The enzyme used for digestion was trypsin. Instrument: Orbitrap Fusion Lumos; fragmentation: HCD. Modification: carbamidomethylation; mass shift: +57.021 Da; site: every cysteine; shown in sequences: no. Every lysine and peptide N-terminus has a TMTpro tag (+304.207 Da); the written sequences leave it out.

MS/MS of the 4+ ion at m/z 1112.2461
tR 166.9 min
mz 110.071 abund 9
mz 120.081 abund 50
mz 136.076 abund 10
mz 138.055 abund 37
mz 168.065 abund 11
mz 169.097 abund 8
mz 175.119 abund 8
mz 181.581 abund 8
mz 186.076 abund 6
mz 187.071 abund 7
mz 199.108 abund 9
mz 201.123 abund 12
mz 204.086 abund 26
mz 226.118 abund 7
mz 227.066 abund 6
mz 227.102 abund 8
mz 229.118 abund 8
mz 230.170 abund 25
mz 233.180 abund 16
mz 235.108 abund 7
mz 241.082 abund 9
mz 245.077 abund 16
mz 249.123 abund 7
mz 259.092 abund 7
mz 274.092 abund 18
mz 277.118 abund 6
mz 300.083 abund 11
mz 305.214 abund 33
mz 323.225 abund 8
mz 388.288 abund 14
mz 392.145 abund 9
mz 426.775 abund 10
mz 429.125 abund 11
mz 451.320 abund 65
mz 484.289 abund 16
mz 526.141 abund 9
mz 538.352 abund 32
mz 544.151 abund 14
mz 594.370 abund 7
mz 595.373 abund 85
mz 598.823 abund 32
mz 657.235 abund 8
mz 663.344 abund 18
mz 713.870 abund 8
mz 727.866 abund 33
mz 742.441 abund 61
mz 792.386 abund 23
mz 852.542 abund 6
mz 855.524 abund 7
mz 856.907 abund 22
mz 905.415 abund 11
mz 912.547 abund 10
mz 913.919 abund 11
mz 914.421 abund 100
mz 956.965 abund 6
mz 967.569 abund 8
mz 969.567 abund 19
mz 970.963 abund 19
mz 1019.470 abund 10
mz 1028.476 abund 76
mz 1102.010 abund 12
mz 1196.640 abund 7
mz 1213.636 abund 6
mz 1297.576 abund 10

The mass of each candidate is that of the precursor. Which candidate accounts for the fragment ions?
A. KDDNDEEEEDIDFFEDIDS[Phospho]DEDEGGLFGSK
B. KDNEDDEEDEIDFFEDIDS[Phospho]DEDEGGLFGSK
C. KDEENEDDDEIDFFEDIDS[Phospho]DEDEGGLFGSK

A, that is, KDDNDEEEEDIDFFEDIDS[Phospho]DEDEGGLFGSK.

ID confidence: 0.99
Fragment matches: 120.081 imm F, 187.071 EG internal, 201.123 DI-CO internal, 227.066 DE-H2O internal, 229.118 DI internal, 241.082 EE-H2O internal, 245.077 DE internal, 249.123 FE-CO internal, 259.092 EE internal, 277.118 FE internal, 305.214 whole tag, 392.145 FED internal, 426.775 b2++, 451.320 y1, 484.289 b3++, 538.352 y2, 595.373 y3, 598.823 b5++, 663.344 b6++, 727.866 b7++, 742.441 y4, 792.386 b8++, 852.542 b2, 855.524 y5, 856.907 b9++, 905.415 b10-H2O++, 912.547 y6, 914.421 b10++, 967.569 b3, 969.567 y7, 970.963 b11++, 1019.470 b12-H2O++, 1028.476 b12++, 1102.010 b13++, 1196.640 b5, 1213.636 y9, 1297.576 b16++